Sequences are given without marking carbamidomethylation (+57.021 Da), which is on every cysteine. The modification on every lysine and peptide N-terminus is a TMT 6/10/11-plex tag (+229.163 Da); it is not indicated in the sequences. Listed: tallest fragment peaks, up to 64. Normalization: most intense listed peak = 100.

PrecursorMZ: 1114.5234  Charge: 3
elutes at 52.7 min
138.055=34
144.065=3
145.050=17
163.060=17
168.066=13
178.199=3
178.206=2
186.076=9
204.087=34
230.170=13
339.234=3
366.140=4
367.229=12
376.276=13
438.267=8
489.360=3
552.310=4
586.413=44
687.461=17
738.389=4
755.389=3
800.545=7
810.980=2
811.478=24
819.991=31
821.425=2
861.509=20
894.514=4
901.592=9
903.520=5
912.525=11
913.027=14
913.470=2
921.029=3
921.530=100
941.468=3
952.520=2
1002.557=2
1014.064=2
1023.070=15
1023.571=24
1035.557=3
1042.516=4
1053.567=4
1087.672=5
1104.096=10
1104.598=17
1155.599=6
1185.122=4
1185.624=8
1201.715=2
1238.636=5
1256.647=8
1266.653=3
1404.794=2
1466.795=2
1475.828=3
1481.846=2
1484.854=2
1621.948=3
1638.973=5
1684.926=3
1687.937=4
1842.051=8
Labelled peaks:
376.28 y1 +K
489.36 y2 +L
586.41 y3 +P
687.46 y4 +T
800.55 y5 +L
901.59 y6 +T
1087.67 y7 +W
1201.72 y8 +N
367.23 b1 +H
438.27 b2 +A
552.31 b3 +N
738.39 b4 +W
952.52 b6 +TL
1053.57 b7 +T
821.43 b5-H2O
1035.56 b7-H2O
339.23 a1
138.06 HexNAc fragment
144.07 HexNAc fragment
168.07 HexNAc-2H2O
186.08 HexNAc-H2O
204.09 HexNAc
366.14 HexHexNAc
819.99 Y0++
921.53 Y1++
1023.07 Y2++
1104.10 Y3++
1185.12 Y4++
1638.97 Y0
1842.05 Y1
230.17 cleaved tag
1023.57 Y2++ isotope
1104.60 Y3++ isotope
1185.62 Y4++ isotope
Best hit: HAN[+1702.5813]WTLTPLK
Probability correct: 0.90
PTMs: an N-glycan of composition HexNAc2Hex8 on N3
Chemical formula: C135[13C]8H231N19[15N]2O68
Theoretical neutral mass: 3340.5472 Da
Precursor error: +0.3 ppm
Intensity explained: 73%
Backbone bonds with an ion: 9 of 9
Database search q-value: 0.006
Precursor neutral mass: 3340.548 Da
Order not shown by the fragments: none

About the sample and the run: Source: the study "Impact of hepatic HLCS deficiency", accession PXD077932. Organism of origin: Mus musculus. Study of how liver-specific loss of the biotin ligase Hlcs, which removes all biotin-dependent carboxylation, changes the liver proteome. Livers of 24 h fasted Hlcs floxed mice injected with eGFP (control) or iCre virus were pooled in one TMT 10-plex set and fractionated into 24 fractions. The sample: run type: fraction series; material: liver; genotype: Hlcs floxed; time: 24 h fasted; tmt mix: eGFP-injected control and iCre-injected Hlcs liver knockout; fraction: 11. For digestion, trypsin was used. Spectra were recorded on Orbitrap Fusion Lumos using HCD fragmentation.